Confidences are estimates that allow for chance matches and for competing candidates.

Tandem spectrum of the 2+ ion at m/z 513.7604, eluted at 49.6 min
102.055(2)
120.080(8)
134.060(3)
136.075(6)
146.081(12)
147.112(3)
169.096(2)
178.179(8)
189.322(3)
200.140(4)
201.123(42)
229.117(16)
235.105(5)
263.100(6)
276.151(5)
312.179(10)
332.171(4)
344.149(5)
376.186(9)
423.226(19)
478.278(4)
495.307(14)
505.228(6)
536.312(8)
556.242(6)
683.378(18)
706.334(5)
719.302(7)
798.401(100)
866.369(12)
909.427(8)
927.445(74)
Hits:
1) VEDFIFEK | almost certain, 99%
Mods: none
Calculated monoisotopic mass: 1025.5070 Da
Mass error: -0.7 ppm
Intensity explained: 76%
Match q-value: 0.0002
Precursor neutral mass: 1025.506 Da
Annotated peaks:
102.055(2) = E immonium
120.080(8) = F immonium
134.060(3) = unknown
136.075(6) = unknown
146.081(12) = unknown
147.112(3) = y1
169.096(2) = unknown
178.179(8) = unknown
189.322(3) = unknown
200.140(4) = unknown
201.123(42) = a2
229.117(16) = b2
235.105(5) = unknown
263.100(6) = int(DF)
276.151(5) = y2
312.179(10) = unknown
332.171(4) = unknown
344.149(5) = b3
376.186(9) = int(DFI)
423.226(19) = y3
478.278(4) = unknown
495.307(14) = unknown
505.228(6) = int(EDFI)
536.312(8) = y4
556.242(6) = unknown
683.378(18) = y5
706.334(5) = unknown
719.302(7) = unknown
798.401(100) = y6
866.369(12) = unknown
909.427(8) = y7-H2O
927.445(74) = y7

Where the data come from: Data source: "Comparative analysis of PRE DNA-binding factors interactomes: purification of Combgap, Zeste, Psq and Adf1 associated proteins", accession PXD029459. Sample species: Drosophila melanogaster. The sample was digested using trypsin. Instrument = Orbitrap Fusion Lumos.